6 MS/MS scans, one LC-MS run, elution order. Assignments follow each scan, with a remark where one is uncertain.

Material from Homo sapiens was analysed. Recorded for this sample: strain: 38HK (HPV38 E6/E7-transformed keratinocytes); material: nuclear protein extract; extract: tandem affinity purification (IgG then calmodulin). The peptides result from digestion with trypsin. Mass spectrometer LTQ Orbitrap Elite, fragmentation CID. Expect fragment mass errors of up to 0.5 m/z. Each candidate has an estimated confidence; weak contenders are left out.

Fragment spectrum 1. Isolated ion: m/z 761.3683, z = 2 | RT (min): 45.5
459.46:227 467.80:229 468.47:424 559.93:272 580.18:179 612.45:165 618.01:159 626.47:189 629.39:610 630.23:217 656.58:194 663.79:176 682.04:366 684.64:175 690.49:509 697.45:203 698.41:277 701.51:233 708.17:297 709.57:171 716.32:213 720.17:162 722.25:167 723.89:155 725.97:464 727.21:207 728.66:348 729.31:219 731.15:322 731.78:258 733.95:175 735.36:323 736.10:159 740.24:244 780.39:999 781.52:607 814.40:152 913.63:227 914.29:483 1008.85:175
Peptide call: [Carbamyl]-VQDQDLPNTPHSK
Assignment confidence: fairly confident
Bond coverage: 5 of 12
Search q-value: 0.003
Order not fixed by the main ion series: D3-D5, P7-T9, P10-K13
Peak assignments:
- y4, 468.47
- y11²⁺, 626.47
- b5, 629.39
- b5 M+1, 630.23
- y12²⁺, 690.49
- y7, 780.39
- y7 M+1, 781.52

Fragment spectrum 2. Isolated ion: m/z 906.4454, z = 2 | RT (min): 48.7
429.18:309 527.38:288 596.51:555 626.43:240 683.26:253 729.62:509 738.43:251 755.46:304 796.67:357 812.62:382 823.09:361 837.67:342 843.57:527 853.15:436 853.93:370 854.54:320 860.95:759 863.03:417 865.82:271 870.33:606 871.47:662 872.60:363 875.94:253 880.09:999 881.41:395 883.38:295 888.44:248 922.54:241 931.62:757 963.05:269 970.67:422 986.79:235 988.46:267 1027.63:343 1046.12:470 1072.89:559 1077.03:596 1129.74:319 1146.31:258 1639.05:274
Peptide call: none found

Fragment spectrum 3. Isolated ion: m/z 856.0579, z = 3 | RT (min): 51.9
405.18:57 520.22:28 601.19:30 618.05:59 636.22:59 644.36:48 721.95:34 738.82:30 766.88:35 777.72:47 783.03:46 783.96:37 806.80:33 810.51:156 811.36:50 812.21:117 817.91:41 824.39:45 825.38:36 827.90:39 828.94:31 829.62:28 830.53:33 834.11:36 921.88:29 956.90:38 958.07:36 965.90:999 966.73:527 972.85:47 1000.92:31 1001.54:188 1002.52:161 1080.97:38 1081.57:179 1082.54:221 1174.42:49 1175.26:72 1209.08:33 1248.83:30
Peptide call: MSGEC[Carbamidomethyl]APN[Deamidated]VSVSVSTSHTTISGGGSR
Assignment confidence: tentative
Peak assignments:
- b4, 405.18
- y6, 520.22
- b6, 636.22
- y16²⁺, 766.88
- y17²⁺, 810.51
- y20²⁺, 965.90
- y21²⁺, 1001.54
- y22²⁺, 1081.57

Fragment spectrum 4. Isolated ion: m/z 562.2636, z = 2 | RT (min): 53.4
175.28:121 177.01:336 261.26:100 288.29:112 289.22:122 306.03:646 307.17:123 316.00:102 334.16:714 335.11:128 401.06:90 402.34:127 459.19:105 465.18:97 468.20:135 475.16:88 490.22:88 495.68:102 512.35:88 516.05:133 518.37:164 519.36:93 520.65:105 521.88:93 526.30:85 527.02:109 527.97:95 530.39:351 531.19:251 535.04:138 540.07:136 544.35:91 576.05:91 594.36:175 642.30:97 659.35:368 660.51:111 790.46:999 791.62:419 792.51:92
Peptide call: [Carbamidomethyl]-FEMEQNLR
Assignment confidence: tentative
Not ruled out: FE[Carbamidomethyl]MEQNLR (doubtful)
Peak assignments under the best match:
- y1, 175.28
- y2, 288.29
- b2, 334.16
- y3, 402.34
- b3, 465.18
- y4, 530.39
- b4, 594.36
- y5, 659.35
- y5 M+1, 660.51
- y6, 790.46
- y6 M+1, 791.62

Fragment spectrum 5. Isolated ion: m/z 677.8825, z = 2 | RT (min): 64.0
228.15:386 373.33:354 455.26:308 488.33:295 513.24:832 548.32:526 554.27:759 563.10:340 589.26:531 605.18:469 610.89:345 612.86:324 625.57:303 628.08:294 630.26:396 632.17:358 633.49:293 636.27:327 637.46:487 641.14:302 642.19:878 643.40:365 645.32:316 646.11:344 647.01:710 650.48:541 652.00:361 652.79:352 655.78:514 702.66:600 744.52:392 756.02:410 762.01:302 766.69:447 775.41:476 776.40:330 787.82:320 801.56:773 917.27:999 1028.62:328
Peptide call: [Carbamidomethyl]-LGVQVVITDPEK
Assignment confidence: leaning
Peak assignments:
- b2, 228.15
- y3, 373.33
- b4, 455.26
- y4, 488.33
- b5, 554.27
- y5, 589.26
- y6, 702.66
- b7, 766.69
- y7, 801.56
- y9, 1028.62

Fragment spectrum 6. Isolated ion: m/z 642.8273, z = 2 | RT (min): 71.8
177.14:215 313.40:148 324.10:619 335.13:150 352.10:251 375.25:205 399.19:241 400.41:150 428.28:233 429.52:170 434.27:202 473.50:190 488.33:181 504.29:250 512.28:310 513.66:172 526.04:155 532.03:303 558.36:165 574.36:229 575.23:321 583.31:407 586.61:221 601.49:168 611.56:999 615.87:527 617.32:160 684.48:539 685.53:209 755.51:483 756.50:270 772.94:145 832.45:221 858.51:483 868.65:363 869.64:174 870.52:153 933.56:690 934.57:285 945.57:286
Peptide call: [Carbamidomethyl]-FFTGSLAEVEK
Assignment confidence: tentative
Peak assignments:
- a1, 177.14
- a2, 324.10
- b2, 352.10
- y3, 375.25
- y4, 504.29
- y5, 575.23
- y8, 832.45
- y9, 933.56
- y9 M+1, 934.57